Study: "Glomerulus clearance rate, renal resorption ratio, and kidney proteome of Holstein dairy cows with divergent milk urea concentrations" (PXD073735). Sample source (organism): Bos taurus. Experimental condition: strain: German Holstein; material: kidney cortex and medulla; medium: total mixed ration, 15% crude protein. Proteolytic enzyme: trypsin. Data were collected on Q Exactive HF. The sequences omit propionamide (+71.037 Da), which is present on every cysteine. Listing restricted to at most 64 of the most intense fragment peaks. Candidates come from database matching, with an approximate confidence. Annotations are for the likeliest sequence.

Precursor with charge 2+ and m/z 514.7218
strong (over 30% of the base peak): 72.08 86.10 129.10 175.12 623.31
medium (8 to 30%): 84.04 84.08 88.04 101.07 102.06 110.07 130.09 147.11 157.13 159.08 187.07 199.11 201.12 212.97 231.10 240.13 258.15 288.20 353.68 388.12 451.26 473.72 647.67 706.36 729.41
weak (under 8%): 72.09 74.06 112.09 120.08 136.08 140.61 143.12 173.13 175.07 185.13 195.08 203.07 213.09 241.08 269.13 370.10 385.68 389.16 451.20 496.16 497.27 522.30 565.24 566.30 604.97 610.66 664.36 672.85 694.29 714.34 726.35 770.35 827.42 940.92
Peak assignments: immonium E-H2O 84.04, immonium L/I 86.10, immonium D 88.04, a1+ 102.06, immonium R-NH3 112.09, immonium Y 136.08, y1+ 175.12, a2+ 231.10, b2-H2O+ 241.08, y2+ 288.20, y6-CH4SO++ 353.68, y6++ 385.68, b3-H2O+ 388.12, y3+ 451.26, y4+ 566.30, y5+ 623.31, y6+ 770.35
First choice: EEM(ox)GDYIR 99%
Modifications: oxidation on M3
Molecular formula: C42H65N11O17S
Precursor error: +1.0 ppm
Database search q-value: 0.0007
Stretches of unproven order: none